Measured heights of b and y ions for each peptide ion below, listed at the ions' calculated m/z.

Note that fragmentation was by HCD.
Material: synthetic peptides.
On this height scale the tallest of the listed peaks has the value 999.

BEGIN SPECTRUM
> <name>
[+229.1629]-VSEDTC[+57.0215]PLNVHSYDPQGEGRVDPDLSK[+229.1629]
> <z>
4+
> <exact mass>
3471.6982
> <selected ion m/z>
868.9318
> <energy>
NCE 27
m/z 329.239 intensiteit 30 b1
m/z 376.276 intensiteit 10 y1
m/z 394.739 intensiteit 10 y5^2+
m/z 463.308 intensiteit 10 y2
m/z 545.313 intensiteit 10 b3
m/z 576.392 intensiteit 110 y3
m/z 608.348 intensiteit 100 y9^2+
m/z 660.340 intensiteit 80 b4
m/z 701.380 intensiteit 10 y11^2+
m/z 710.354 intensiteit 220 y17^3+
m/z 741.366 intensiteit 220 b11^2+
m/z 743.376 intensiteit 60 y18^3+
m/z 761.388 intensiteit 30 b5
m/z 781.391 intensiteit 60 y19^3+
m/z 784.882 intensiteit 150 b12^2+
m/z 788.472 intensiteit 410 y5
m/z 813.936 intensiteit 999 y13^2+
m/z 824.387 intensiteit 20 b20^3+
m/z 851.436 intensiteit 140 y21^3+
m/z 857.410 intensiteit 70 b21^3+
m/z 866.414 intensiteit 40 b13^2+
m/z 871.450 intensiteit 90 y14^2+
m/z 895.752 intensiteit 579 b22^3+
m/z 904.780 intensiteit 10 y22^3+
m/z 921.419 intensiteit 200 b6
m/z 923.928 intensiteit 529 b14^2+
m/z 938.462 intensiteit 60 y23^3+
m/z 952.981 intensiteit 120 y15^2+
m/z 966.445 intensiteit 80 b24^3+
m/z 996.497 intensiteit 240 y16^2+
m/z 1048.830 intensiteit 10 y26^3+
m/z 1065.027 intensiteit 180 y17^2+
m/z 1114.561 intensiteit 30 y18^2+
m/z 1129.515 intensiteit 30 b18^2+
m/z 1131.555 intensiteit 30 b8
m/z 1171.582 intensiteit 30 y19^2+
m/z 1245.598 intensiteit 40 b9
m/z 1344.667 intensiteit 50 b10
END SPECTRUM

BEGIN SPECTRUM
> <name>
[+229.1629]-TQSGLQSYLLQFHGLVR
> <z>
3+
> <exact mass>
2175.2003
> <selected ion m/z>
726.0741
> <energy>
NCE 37
m/z 175.119 intensiteit 440 y1
m/z 274.187 intensiteit 70 y2
m/z 291.180 intensiteit 100 y5^2+
m/z 331.218 intensiteit 40 b1
m/z 364.714 intensiteit 60 y6^2+
m/z 387.271 intensiteit 40 y3
m/z 444.293 intensiteit 460 y4
m/z 459.276 intensiteit 150 b2
m/z 485.285 intensiteit 70 y8^2+
m/z 546.308 intensiteit 140 b3
m/z 581.352 intensiteit 420 y5
m/z 603.330 intensiteit 999 b4
m/z 716.414 intensiteit 799 b5
m/z 728.420 intensiteit 599 y6
m/z 844.473 intensiteit 420 b6
m/z 856.479 intensiteit 759 y7
m/z 895.475 intensiteit 50 b14^2+
m/z 931.505 intensiteit 549 b7
m/z 969.563 intensiteit 759 y8
m/z 1001.552 intensiteit 60 b16^2+
m/z 1082.647 intensiteit 400 y9
m/z 1094.568 intensiteit 390 b8
m/z 1207.652 intensiteit 210 b9
m/z 1245.710 intensiteit 110 y10
m/z 1320.736 intensiteit 70 b10
m/z 1332.742 intensiteit 150 y11
END SPECTRUM

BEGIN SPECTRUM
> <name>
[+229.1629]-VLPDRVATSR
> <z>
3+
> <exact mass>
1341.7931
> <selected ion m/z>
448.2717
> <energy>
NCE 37
m/z 175.119 intensiteit 539 y1
m/z 262.151 intensiteit 80 y2
m/z 329.239 intensiteit 659 b1
m/z 345.206 intensiteit 789 y6^2+
m/z 363.199 intensiteit 190 y3
m/z 405.755 intensiteit 230 b5^2+
m/z 434.236 intensiteit 649 y4
m/z 442.323 intensiteit 999 b2
m/z 451.246 intensiteit 210 y8^2+
m/z 455.290 intensiteit 40 b6^2+
m/z 490.808 intensiteit 70 b7^2+
m/z 507.788 intensiteit 230 y9^2+
m/z 533.304 intensiteit 549 y5
m/z 541.332 intensiteit 100 b8^2+
m/z 584.848 intensiteit 190 b9^2+
m/z 654.402 intensiteit 460 b4
END SPECTRUM

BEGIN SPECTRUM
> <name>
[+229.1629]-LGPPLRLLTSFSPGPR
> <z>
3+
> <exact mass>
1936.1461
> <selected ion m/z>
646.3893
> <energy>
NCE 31
m/z 175.119 intensiteit 150 y1
m/z 272.172 intensiteit 30 y2
m/z 343.254 intensiteit 430 b1
m/z 400.276 intensiteit 290 b2
m/z 426.246 intensiteit 180 y4
m/z 432.287 intensiteit 480 b6^2+
m/z 488.829 intensiteit 90 b7^2+
m/z 497.328 intensiteit 80 b3
m/z 513.278 intensiteit 110 y5
m/z 545.371 intensiteit 120 b8^2+
m/z 594.381 intensiteit 30 b4
m/z 595.895 intensiteit 240 b9^2+
m/z 639.411 intensiteit 140 b10^2+
m/z 660.346 intensiteit 140 y6
m/z 707.465 intensiteit 110 b5
m/z 712.945 intensiteit 240 b11^2+
m/z 756.461 intensiteit 999 b12^2+
m/z 769.446 intensiteit 250 y14^2+
m/z 797.957 intensiteit 839 y15^2+
m/z 833.498 intensiteit 559 b14^2+
m/z 848.426 intensiteit 490 y8
m/z 882.024 intensiteit 130 b15^2+
m/z 961.510 intensiteit 220 y9
m/z 1074.594 intensiteit 320 y10
END SPECTRUM

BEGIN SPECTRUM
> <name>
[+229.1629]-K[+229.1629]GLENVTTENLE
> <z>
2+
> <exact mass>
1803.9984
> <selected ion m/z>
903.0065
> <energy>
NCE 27
m/z 148.060 intensiteit 10 y1
m/z 261.145 intensiteit 50 y2
m/z 375.187 intensiteit 30 y3
m/z 504.230 intensiteit 10 y4
m/z 550.347 intensiteit 140 b6^2+
m/z 587.428 intensiteit 30 b1
m/z 600.871 intensiteit 160 b7^2+
m/z 605.278 intensiteit 10 y5
m/z 651.395 intensiteit 140 b8^2+
m/z 715.916 intensiteit 470 b9^2+
m/z 757.534 intensiteit 20 b3
m/z 772.938 intensiteit 999 b10^2+
m/z 829.480 intensiteit 579 b11^2+
m/z 886.576 intensiteit 40 b4
m/z 1000.619 intensiteit 40 b5
m/z 1099.688 intensiteit 70 b6
m/z 1200.735 intensiteit 60 b7
m/z 1301.783 intensiteit 30 b8
m/z 1430.826 intensiteit 40 b9
END SPECTRUM

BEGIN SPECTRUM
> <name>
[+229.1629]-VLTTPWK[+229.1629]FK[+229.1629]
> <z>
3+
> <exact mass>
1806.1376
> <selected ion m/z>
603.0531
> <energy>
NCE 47
m/z 329.239 intensiteit 999 b1
m/z 376.276 intensiteit 979 y1
m/z 440.805 intensiteit 60 y3^2+
m/z 442.323 intensiteit 669 b2
m/z 523.344 intensiteit 709 y2
m/z 533.844 intensiteit 40 y4^2+
m/z 543.370 intensiteit 460 b3
m/z 582.371 intensiteit 280 y5^2+
m/z 644.418 intensiteit 280 b4
m/z 683.418 intensiteit 150 y7^2+
m/z 880.602 intensiteit 120 y3
m/z 927.550 intensiteit 60 b6
m/z 1066.681 intensiteit 60 y4
m/z 1163.734 intensiteit 110 y5
END SPECTRUM

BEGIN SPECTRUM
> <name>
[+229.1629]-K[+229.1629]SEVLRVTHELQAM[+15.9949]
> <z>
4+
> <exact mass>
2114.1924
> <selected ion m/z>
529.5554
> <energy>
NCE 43
m/z 166.053 intensiteit 649 y1
m/z 237.090 intensiteit 220 y2
m/z 294.218 intensiteit 60 b1^2+
m/z 337.734 intensiteit 30 b2^2+
m/z 365.149 intensiteit 10 y3
m/z 391.257 intensiteit 70 b6^3+
m/z 402.255 intensiteit 140 b3^2+
m/z 424.280 intensiteit 30 b7^3+
m/z 451.789 intensiteit 80 b4^2+
m/z 457.962 intensiteit 110 b8^3+
m/z 503.649 intensiteit 549 b9^3+
m/z 508.331 intensiteit 40 b5^2+
m/z 546.663 intensiteit 999 b10^3+
m/z 584.357 intensiteit 210 b11^3+
m/z 586.382 intensiteit 60 b6^2+
m/z 587.428 intensiteit 20 b1
m/z 627.044 intensiteit 60 b12^3+
m/z 686.440 intensiteit 50 b8^2+
m/z 754.969 intensiteit 110 b9^2+
m/z 819.491 intensiteit 190 b10^2+
m/z 876.033 intensiteit 30 b11^2+
m/z 902.571 intensiteit 20 b4
END SPECTRUM

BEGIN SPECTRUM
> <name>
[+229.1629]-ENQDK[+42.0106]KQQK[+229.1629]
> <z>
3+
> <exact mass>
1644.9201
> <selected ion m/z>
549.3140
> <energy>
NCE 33
m/z 376.276 intensiteit 569 y1
m/z 380.748 intensiteit 180 y4^2+
m/z 465.800 intensiteit 739 y5^2+
m/z 504.334 intensiteit 669 y2
m/z 571.804 intensiteit 380 b7^2+
m/z 632.393 intensiteit 729 y3
m/z 635.833 intensiteit 120 b8^2+
m/z 716.341 intensiteit 999 b4
m/z 760.488 intensiteit 100 y4
m/z 886.447 intensiteit 589 b5
m/z 1014.542 intensiteit 190 b6
END SPECTRUM

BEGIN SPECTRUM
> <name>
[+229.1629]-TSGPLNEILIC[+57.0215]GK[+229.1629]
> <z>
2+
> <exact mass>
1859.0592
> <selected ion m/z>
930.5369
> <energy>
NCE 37
m/z 331.218 intensiteit 390 b1
m/z 376.276 intensiteit 340 y1
m/z 418.250 intensiteit 360 b2
m/z 433.297 intensiteit 430 y2
m/z 475.271 intensiteit 410 b3
m/z 572.324 intensiteit 60 b4
m/z 593.328 intensiteit 999 y3
m/z 685.408 intensiteit 220 b5
m/z 706.412 intensiteit 539 y4
m/z 799.451 intensiteit 330 b6
m/z 819.496 intensiteit 599 y5
m/z 928.494 intensiteit 829 b7
m/z 932.580 intensiteit 290 y6
m/z 1041.578 intensiteit 519 b8
m/z 1061.623 intensiteit 170 y7
m/z 1154.662 intensiteit 519 b9
m/z 1175.666 intensiteit 190 y8
m/z 1267.746 intensiteit 230 b10
m/z 1288.750 intensiteit 40 y9
m/z 1385.802 intensiteit 110 y10
m/z 1427.777 intensiteit 50 b11
m/z 1442.824 intensiteit 110 y11
m/z 1484.798 intensiteit 30 b12
m/z 1529.856 intensiteit 130 y12
END SPECTRUM